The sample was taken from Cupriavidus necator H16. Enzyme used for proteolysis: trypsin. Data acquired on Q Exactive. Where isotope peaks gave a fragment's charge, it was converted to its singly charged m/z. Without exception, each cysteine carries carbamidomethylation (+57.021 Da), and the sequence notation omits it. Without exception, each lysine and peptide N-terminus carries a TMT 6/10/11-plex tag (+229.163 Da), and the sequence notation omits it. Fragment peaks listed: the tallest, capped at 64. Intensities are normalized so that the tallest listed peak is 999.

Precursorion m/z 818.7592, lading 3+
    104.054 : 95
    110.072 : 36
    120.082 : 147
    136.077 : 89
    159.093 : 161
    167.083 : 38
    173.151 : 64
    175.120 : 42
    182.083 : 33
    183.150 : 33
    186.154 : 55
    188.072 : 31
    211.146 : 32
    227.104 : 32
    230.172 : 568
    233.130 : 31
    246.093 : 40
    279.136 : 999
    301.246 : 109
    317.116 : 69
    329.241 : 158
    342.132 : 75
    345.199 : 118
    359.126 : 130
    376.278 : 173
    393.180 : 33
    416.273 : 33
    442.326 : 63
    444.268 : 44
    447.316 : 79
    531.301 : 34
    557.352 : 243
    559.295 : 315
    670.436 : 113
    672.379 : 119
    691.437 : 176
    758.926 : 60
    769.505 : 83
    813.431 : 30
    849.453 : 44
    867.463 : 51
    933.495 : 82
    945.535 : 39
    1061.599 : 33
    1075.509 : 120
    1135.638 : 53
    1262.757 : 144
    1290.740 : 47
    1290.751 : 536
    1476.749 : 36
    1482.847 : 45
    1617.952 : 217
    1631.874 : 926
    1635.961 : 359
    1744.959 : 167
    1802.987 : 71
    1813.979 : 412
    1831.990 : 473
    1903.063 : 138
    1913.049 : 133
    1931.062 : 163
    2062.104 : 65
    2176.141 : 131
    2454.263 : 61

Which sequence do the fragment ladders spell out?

For the precursor at m/z 818.7592 in charge state 3+, the neutral mass is 2453.256 Da.

Take water plus a proton (19.018) as the start and read the y series from the C-terminus:
y1 182.083: +163.065 = Y
y2 279.136: +97.053 = P
y3 393.180: +114.044 = N
Taking the last y ion from MH+ leaves 2061.08 = residues left unassigned

b fragments, read from the N-terminus, starting with one proton (1.007):
b1 345.199: +344.192 = D with the terminal +229.16
b2 444.268: +99.069 = V
b3 559.295: +115.027 = D
b4 672.379: +113.084 = L/I
b6 933.495: +261.116 = a gap that could be F + N
b7 1290.751: +357.256 = K(+229.16)
b? 1631.874: +341.123 = residues left unassigned
b? 1744.959: +113.085 = L/I
b? 1831.990: +87.031 = S
b? 1931.062: +99.072 = V
b? 2062.104: +131.042 = M
b? 2176.141: +114.037 = N
Interval from the last b ion to the full peptide (MH+ less H2O): 260.11 = a gap that could be L/I + M(+15.99), or P + Y

Putting the steps together: DVDL[gap 261.116]K[gap 341.123]LSVMNPY. This is not a full sequence. Any L could be I.

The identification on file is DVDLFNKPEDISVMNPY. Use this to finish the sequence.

FN accounts for the 261.116 gap (calc. 261.111).
PED accounts for the 341.123 gap (calc. 341.122).
Total: 2453.255 Da calculated, 2453.256 Da from the precursor.

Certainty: near certain
Identified fragments: 182.083 y1 | 279.136 y2 | 393.180 y3 | 345.199 b1 | 444.268 b2 | 559.295 b3 | 672.379 b4 | 933.495 b6 | 1290.751 b7 | 758.926 b9++ | 1631.874 b10 | 1744.959 b11 | 1831.990 b12 | 1931.062 b13 | 2062.104 b14 | 2176.141 b15 | 1813.979 b12-H2O | 1913.049 b13-H2O | 416.273 a2 | 531.301 a3 | 1262.757 a7 | 1903.063 a13 | 2454.263 precursor | 227.104 internal-PE | 246.093 internal-MN | 342.132 internal-PED | 104.054 imm. M | 120.082 imm. F | 136.077 imm. Y | 230.172 tag ion